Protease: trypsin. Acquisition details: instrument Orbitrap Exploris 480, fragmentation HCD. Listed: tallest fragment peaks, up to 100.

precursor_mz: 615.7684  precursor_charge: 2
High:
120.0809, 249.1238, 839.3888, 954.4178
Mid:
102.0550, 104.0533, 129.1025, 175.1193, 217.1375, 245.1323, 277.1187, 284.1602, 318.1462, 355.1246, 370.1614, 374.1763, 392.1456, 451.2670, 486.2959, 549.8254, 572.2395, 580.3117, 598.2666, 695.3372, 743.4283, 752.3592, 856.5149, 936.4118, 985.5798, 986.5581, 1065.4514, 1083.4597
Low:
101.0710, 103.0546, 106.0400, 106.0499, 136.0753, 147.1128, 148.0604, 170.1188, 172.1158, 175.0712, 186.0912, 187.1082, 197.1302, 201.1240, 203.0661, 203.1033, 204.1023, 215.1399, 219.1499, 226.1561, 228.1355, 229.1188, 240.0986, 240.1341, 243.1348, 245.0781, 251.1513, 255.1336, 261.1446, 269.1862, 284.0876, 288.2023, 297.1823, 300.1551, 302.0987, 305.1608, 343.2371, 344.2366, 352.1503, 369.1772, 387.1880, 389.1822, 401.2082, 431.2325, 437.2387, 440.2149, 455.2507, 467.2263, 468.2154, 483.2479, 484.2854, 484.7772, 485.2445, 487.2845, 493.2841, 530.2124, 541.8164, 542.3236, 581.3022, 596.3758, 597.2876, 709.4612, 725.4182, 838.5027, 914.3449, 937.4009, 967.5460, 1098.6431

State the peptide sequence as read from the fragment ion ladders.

Precursor record: m/z 615.7684 | charge 2+ | neutral mass 1229.522 Da.

We read the y series from the C-terminus, starting from water plus a proton (19.018):
y1 175.1193: +156.1015 = R
y2 288.2023: +113.0830 = L/I
y3 451.2670: +163.0647 = Y
y4 580.3117: +129.0447 = E
y5 695.3372: +115.0255 = D
y6 752.3592: +57.0220 = G
y7 839.3888: +87.0296 = S
y8 954.4178: +115.0290 = D
y9 1083.4597: +129.0419 = E
What remains between the final y ion and the whole peptide (MH+)? 147.07 = F

b series, N-terminal residue first, counted from a proton (1.007):
b2 277.1187: +276.1114 = tentatively E + F, order unknown
b3 392.1456: +115.0269 = D

The assignment is FEDSGDEYLR, and calculation gives its mass as 1229.520 Da. These steps cannot tell L from I.

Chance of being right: 99%
Peak labels: 102.06 [imm(E)], 120.08 [imm(F)], 136.08 [imm(Y)], 175.07 [internal-DS-CO], 175.12 [y1], 203.07 [internal-DS], 245.08 [internal-ED], 249.12 [a2], 277.12 [b2], 284.09 [internal-GDE-H2O], 288.20 [y2], 302.10 [internal-GDE], 392.15 [b3], 451.27 [y3], 580.31 [y4], 695.34 [y5], 752.36 [y6], 839.39 [y7], 936.41 [y8-H2O], 954.42 [y8], 1065.45 [y9-H2O], 1083.46 [y9]